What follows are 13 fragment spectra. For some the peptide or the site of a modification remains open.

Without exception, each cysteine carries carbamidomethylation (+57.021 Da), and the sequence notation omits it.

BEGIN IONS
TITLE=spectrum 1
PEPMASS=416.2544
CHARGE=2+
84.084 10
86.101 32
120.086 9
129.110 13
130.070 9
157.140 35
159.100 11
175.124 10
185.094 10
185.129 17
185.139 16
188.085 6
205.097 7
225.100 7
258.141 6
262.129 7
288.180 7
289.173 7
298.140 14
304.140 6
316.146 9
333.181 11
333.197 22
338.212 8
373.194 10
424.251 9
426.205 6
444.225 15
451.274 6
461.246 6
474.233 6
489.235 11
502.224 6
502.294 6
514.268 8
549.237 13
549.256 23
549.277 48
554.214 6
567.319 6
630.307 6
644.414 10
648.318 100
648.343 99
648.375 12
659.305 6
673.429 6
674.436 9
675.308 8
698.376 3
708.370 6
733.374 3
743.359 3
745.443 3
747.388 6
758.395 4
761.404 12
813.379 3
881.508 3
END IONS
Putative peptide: unassigned

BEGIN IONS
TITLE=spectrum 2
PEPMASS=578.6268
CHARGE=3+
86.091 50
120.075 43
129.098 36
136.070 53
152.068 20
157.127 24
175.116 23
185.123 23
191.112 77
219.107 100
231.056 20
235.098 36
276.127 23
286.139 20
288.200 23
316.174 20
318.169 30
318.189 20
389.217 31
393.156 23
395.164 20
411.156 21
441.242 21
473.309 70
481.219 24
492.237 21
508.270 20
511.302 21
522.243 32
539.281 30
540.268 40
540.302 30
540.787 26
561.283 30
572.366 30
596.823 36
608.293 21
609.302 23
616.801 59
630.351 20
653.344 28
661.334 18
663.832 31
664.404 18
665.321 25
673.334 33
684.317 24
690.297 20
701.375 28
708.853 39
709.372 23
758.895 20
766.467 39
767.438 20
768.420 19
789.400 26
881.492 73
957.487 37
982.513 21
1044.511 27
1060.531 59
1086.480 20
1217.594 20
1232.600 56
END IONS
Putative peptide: unknown

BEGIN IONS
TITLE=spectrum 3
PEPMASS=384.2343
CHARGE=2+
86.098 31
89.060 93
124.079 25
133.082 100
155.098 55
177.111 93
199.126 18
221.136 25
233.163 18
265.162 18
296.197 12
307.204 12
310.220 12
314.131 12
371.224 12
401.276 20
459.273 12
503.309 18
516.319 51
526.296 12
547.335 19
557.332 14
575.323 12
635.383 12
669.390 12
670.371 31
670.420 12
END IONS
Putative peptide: unassigned

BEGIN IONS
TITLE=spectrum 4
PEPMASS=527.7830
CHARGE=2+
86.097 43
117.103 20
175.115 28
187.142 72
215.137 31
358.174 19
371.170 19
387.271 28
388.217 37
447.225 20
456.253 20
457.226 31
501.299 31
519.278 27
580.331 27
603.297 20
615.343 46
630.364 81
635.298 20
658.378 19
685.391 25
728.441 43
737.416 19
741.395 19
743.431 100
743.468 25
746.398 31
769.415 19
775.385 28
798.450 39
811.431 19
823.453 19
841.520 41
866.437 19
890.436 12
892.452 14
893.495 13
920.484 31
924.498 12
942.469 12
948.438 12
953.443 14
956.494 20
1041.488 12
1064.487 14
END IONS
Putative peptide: no peptide assigned

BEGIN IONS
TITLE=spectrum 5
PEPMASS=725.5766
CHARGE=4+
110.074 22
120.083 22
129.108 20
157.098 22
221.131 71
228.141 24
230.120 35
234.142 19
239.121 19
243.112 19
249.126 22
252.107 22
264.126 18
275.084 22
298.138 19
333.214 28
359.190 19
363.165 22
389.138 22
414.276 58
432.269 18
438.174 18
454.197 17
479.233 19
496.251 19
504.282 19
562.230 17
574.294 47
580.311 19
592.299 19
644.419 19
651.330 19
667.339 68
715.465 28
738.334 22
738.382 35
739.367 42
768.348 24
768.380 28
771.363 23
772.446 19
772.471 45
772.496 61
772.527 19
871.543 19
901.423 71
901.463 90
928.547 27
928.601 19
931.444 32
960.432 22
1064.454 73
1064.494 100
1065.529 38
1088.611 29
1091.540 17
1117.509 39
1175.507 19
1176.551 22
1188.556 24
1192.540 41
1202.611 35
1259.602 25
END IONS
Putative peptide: GPNGASAGVAAQHSQCFAAWYGHCPGLK
Confidence in the match: very likely
Competing matches: none
Molecular formula: C126H183N39O37S2; Matched intensity: 17%; Cleavages seen: 7 of 27; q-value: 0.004; From protein: Pyruvate dehydrogenase E1 component subunit beta, mitochondrial (PDHB, P11177); Protein's organism: Homo sapiens
Peak identities: 110.074 [immonium H], 120.083 [immonium F], 414.276 [y4], 574.294 [y5], 738.334 [b16-H2O++], 768.380 [y7], 931.444 [y8], 1117.509 [y9], 1188.556 [y10], 1259.602 [y11]

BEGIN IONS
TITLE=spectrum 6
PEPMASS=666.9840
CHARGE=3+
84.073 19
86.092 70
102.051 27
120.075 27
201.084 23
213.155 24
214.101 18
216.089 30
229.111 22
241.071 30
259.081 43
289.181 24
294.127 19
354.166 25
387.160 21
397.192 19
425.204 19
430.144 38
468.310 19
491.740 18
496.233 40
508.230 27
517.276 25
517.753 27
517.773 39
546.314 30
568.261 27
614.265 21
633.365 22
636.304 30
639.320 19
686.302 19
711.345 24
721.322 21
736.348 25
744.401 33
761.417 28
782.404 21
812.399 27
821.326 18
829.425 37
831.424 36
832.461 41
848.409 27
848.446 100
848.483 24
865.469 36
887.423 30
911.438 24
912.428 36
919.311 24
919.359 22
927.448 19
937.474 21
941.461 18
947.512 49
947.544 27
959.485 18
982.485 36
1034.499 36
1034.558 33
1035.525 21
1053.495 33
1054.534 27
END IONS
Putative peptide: unidentified

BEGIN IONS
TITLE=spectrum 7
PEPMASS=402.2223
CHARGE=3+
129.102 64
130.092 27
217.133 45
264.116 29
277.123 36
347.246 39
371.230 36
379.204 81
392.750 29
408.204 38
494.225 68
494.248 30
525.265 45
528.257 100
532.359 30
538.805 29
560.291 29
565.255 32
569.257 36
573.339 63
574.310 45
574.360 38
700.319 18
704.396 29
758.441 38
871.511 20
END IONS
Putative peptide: unassigned

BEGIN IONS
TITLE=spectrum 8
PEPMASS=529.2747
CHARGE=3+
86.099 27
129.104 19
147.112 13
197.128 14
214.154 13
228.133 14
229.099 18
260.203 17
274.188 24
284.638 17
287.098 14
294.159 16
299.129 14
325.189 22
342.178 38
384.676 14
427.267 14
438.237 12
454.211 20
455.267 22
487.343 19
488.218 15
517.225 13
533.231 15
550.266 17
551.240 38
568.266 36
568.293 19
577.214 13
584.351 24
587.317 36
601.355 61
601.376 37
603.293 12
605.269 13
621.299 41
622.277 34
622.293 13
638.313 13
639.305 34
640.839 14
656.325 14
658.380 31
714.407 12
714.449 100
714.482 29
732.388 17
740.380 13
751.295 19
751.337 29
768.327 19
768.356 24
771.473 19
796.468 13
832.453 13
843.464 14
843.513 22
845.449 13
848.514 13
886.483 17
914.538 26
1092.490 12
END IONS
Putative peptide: no confident match

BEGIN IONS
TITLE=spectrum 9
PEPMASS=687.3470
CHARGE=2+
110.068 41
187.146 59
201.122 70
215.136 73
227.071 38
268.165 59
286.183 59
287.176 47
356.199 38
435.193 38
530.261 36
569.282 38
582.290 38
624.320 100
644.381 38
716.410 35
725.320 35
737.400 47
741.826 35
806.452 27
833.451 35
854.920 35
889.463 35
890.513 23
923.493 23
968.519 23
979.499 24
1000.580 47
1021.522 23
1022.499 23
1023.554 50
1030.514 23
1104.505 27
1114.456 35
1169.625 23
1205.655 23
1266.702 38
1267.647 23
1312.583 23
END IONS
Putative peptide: not identified

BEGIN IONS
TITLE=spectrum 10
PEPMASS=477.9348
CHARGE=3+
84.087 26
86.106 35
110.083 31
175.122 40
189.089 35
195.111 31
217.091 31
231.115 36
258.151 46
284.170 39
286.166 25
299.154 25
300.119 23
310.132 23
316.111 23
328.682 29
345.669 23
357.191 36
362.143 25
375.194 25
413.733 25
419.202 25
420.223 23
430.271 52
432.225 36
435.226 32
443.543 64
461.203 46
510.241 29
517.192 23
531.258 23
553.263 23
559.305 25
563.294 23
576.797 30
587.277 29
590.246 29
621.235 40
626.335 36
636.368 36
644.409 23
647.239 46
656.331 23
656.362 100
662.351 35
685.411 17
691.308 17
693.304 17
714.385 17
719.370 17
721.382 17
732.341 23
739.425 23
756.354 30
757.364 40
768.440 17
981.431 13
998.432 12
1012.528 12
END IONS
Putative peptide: none found

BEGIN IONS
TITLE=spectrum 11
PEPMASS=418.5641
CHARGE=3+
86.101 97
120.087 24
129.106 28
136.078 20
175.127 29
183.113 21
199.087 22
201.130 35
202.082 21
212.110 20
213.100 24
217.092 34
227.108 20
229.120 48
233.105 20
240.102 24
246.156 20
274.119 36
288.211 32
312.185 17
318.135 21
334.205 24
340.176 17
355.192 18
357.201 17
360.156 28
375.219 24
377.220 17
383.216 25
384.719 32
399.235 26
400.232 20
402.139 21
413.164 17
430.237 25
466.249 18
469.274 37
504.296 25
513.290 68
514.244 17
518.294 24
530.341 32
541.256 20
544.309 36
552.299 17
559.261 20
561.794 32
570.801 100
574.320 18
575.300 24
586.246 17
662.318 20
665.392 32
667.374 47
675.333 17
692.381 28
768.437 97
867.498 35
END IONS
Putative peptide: IDGTVTHLLER
Confidence in the match: long shot
Competing matches: none
Peak identities: 229.120 [b2], 384.719 [y6++], 399.235 [y3-H2O], 513.290 [y9++], 561.794 [y10-H2O++], 570.801 [y10++], 768.437 [y6], 867.498 [y7]

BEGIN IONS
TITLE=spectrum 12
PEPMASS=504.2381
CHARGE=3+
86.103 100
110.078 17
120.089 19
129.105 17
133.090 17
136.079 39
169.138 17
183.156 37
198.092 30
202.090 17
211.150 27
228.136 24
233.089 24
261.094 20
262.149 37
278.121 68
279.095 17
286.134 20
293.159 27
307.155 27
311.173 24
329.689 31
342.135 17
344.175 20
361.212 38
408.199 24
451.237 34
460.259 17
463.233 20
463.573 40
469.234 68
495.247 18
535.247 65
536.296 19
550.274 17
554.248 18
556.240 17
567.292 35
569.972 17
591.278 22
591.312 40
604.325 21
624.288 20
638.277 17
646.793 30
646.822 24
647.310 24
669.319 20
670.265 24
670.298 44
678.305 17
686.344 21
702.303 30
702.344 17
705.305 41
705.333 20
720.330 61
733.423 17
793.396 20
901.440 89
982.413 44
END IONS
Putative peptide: none found

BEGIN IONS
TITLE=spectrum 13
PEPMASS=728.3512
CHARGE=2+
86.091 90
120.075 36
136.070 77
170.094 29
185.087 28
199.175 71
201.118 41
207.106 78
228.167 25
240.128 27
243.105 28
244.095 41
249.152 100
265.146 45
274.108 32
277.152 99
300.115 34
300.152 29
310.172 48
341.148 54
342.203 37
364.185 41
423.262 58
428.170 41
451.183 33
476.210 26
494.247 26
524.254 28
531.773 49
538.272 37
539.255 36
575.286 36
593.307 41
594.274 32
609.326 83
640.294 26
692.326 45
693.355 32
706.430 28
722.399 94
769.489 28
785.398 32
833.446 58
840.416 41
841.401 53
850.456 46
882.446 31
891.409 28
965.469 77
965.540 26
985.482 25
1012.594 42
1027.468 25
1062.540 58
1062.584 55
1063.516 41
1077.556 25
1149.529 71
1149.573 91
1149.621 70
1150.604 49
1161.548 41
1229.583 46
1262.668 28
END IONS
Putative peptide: no peptide assigned

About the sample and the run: Species of origin: Homo sapiens. Tryptic digest of 4 µg cell lysate injected directly onto a 2 m, 100 µm i.d. monolithic silica C18 capillary column; 8 h gradient at 500 nL/min; TripleTOF 5600; triplicate measurements. The protease here was trypsin. Analysis was carried out on TripleTOF 5600.